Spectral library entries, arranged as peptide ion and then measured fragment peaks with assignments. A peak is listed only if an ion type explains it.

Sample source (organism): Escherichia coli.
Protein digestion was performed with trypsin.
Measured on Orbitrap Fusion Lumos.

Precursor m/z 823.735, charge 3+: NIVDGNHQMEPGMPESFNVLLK
199.11 Th / 9 <int(EP-CO)>
200.14 Th / 100 <a2>
227.10 Th / 13 <int(EP)>
228.13 Th / 27 <b2>
260.20 Th / 10 <y2>
286.12 Th / 6 <int(PGM)>
314.13 Th / 7 <int(PES)>
327.20 Th / 9 <b3>
373.28 Th / 8 <y3>
448.22 Th / 6 <int(SFNV)>
523.80 Th / 23 <y9^2>
575.25 Th / 11 <int(PESFN)>
586.39 Th / 7 <y5>
674.31 Th / 19 <int(PESFNV)>
787.40 Th / 9 <y14-H2O^2>
820.49 Th / 23 <y7>
878.41 Th / 7 <b8>
949.54 Th / 14 <y8>
1009.45 Th / 8 <b9>
1046.59 Th / 66 <y9>
1121.47 Th / 6 <b10-NH3>
1138.50 Th / 21 <b10>
1292.57 Th / 9 <b12>
1331.70 Th / 18 <y12>
1423.61 Th / 6 <b13>
Confidence in the match: almost certain, 99%

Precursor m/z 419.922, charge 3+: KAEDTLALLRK
129.10 Th / 39 <y1-H2O>
147.11 Th / 7 <y1>
157.13 Th / 10 <int(LA-CO)>
185.13 Th / 6 <int(LA)>
201.09 Th / 7 <int(AE)>
265.19 Th / 15 <y4^2>
300.71 Th / 12 <y5^2>
303.21 Th / 10 <y2>
329.18 Th / 6 <b3>
416.30 Th / 51 <y3>
417.16 Th / 7 <int(AEDT)>
427.18 Th / 7 <b4-NH3>
444.21 Th / 17 <b4>
527.25 Th / 28 <b5-H2O>
528.23 Th / 9 <b5-NH3>
529.38 Th / 71 <y4>
545.26 Th / 39 <b5>
565.33 Th / 6 <y10^2>
583.39 Th / 6 <y5-NH3>
600.42 Th / 100 <y5>
658.34 Th / 16 <b6>
713.50 Th / 10 <y6>
729.38 Th / 8 <b7>
Confidence in the match: almost certain, 99%